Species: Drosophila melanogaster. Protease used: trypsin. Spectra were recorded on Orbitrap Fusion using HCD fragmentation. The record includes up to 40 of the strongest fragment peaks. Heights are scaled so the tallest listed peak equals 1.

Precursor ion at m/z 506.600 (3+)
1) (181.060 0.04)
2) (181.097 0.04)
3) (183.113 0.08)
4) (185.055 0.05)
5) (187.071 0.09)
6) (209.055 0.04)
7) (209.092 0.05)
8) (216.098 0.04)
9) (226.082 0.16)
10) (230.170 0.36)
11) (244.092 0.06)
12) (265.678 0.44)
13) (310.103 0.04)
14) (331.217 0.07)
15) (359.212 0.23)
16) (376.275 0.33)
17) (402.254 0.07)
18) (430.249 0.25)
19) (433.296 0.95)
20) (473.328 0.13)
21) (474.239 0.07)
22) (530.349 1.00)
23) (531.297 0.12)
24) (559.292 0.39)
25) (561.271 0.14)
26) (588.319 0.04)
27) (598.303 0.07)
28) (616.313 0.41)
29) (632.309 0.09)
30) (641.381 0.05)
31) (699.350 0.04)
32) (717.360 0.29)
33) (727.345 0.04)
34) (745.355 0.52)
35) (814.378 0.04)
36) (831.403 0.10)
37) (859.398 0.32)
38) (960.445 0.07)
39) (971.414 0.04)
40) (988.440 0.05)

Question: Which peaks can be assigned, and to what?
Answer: y3 (530.349) | y2 (433.296) | b5 (745.355) | y3²⁺ (265.678) | b4 (616.313) | b3 (559.292) | tag ion (230.170) | y1 (376.275) | b6 (859.398) | a5 (717.360) | b2 (430.249) | b1 (359.212) | internal EN-H2O (226.082) | a3 (531.297) | a6 (831.403) | internal EG (187.071) | a2 (402.254) | a1 (331.217) | b4-H2O (598.303) | a7 (960.445) | internal EN (244.092) | y4-H2O (641.381) | b7 (988.440) | b7-NH3 (971.414) | b5-H2O (727.345) | a4 (588.319) | internal EN-CO (216.098)

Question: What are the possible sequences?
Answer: [+229.1629]-EAEGENEPGK[+229.1629] (0.99)

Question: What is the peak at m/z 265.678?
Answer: m/z 265.678, ion y3²⁺, the last 3 residues (PGK), charge 2+.

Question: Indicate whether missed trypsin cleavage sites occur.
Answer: Count: 0.